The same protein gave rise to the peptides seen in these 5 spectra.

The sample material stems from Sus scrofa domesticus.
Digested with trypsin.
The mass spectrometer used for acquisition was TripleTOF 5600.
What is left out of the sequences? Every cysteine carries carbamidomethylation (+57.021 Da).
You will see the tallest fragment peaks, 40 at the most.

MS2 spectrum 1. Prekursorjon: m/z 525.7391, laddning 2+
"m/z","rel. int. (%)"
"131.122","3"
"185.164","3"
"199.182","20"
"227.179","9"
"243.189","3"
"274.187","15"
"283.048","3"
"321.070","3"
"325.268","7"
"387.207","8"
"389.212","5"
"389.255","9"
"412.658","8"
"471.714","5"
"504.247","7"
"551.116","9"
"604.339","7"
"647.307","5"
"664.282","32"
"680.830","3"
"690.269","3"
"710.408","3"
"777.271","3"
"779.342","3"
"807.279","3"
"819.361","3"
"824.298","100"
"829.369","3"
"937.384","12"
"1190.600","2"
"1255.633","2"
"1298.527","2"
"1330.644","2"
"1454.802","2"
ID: LLCCDDVR [99%]
Marked peaks: 274.187 [y2], 389.212 [y3], 504.247 [y4], 664.282 [y5], 824.298 [y6], 412.658 [y6^2], 937.384 [y7], 227.179 [b2], 387.207 [b3], 807.279 [y6-NH3], 199.182 [a2], 321.070 [int. CC]

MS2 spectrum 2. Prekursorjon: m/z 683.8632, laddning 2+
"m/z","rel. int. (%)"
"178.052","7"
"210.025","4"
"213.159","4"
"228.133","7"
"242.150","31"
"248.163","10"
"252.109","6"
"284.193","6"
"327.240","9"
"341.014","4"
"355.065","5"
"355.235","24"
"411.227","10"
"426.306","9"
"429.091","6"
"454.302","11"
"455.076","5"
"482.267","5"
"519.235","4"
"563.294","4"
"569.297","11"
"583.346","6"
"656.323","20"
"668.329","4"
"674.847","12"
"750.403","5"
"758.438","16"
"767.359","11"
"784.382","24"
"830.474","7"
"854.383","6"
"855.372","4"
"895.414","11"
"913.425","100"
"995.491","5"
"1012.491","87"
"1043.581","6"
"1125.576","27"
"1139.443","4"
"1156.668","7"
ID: AGLLVEQSSAYTK [99%]
Marked peaks: 248.163 [y2], 411.227 [y3], 482.267 [y4], 569.297 [y5], 656.323 [y6], 784.382 [y7], 913.425 [y8], 1012.491 [y9], 1125.576 [y10], 563.294 [y10^2], 242.150 [b3], 355.235 [b4], 454.302 [b5], 583.346 [b6], 767.359 [y7-NH3], 895.414 [y8-H2O], 327.240 [a4], 426.306 [a5], 674.847 [parent-H2O^2], 213.159 [int. LV]

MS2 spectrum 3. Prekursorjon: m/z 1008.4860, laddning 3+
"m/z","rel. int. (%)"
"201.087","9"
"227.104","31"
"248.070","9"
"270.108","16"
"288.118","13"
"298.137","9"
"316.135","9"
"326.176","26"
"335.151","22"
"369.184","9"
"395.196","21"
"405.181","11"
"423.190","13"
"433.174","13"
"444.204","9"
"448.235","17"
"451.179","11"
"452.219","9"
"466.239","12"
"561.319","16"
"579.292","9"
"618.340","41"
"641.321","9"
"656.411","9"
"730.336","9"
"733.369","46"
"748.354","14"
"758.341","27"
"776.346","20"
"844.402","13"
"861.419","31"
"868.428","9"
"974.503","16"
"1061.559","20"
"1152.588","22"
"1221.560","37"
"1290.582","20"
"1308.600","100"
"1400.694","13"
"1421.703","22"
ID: AESYPEVSIDQVGQVLSCSLQDGLICR [99%]
Marked peaks: 335.151 [y2], 448.235 [y3], 561.319 [y4], 618.340 [y5], 733.369 [y6], 861.419 [y7], 974.503 [y8], 1061.559 [y9], 1221.560 [y10], 1308.600 [y11], 1421.703 [y12], 201.087 [b2], 288.118 [b3], 451.179 [b4], 776.346 [b7], 844.402 [y7-NH3], 1290.582 [y11-H2O], 270.108 [b3-H2O], 433.174 [b4-H2O], 758.341 [b7-H2O], 423.190 [a4], 748.354 [a7], 227.104 [int. PE], 248.070 [int. SC]

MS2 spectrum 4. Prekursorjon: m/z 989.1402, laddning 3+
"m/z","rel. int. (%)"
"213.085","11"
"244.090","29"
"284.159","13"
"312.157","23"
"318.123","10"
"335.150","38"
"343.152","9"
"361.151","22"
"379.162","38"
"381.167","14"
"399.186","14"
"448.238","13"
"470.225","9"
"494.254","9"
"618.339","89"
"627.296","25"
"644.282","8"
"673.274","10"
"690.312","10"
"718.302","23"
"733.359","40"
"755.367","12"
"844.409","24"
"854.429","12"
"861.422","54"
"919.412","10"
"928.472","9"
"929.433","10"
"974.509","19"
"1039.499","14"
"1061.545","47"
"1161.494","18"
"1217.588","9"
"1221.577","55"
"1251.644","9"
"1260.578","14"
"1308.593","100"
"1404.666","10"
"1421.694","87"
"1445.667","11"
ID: ADGYPDVSIDQVGQVLSCSLQDGLICR [99%]
Marked peaks: 335.150 [y2], 448.238 [y3], 618.339 [y5], 733.359 [y6], 861.422 [y7], 974.509 [y8], 1061.545 [y9], 1221.577 [y10], 1308.593 [y11], 1421.694 [y12], 244.090 [b3], 718.302 [b7], 1161.494 [b11], 1260.578 [b12], 1445.667 [b14], 318.123 [y2-NH3], 844.409 [y7-NH3], 1404.666 [y12-NH3], 690.312 [a7], 213.085 [int. PD], 312.157 [int. PDV], 361.151 [int. LSC], 399.186 [int. PDVS], 627.296 [int. PDVSID]

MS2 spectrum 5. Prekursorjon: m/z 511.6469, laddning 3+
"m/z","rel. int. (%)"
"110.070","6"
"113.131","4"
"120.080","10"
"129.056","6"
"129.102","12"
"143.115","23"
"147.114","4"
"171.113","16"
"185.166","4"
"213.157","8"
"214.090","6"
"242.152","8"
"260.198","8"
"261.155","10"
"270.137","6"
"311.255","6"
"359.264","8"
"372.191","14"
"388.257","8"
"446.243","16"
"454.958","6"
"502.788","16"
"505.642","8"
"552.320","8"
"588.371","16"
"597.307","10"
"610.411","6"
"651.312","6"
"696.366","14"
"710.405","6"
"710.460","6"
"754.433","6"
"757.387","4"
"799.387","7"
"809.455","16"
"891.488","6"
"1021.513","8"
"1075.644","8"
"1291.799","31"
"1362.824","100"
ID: GLAGSRPAITHIVLK [99%]
Marked peaks: 147.114 [y1], 260.198 [y2], 359.264 [y3], 710.460 [y6], 1291.799 [y12], 1362.824 [y13], 171.113 [b2], 242.152 [b3], 710.405 [b8], 129.102 [y1-H2O], 143.115 [a2], 505.642 [parent-H2O^3], 110.070 [imm. H]

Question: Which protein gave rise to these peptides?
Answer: Mucin 5B, oligomeric mucus/gel-forming (MUC5B, A0A8W4FBP7).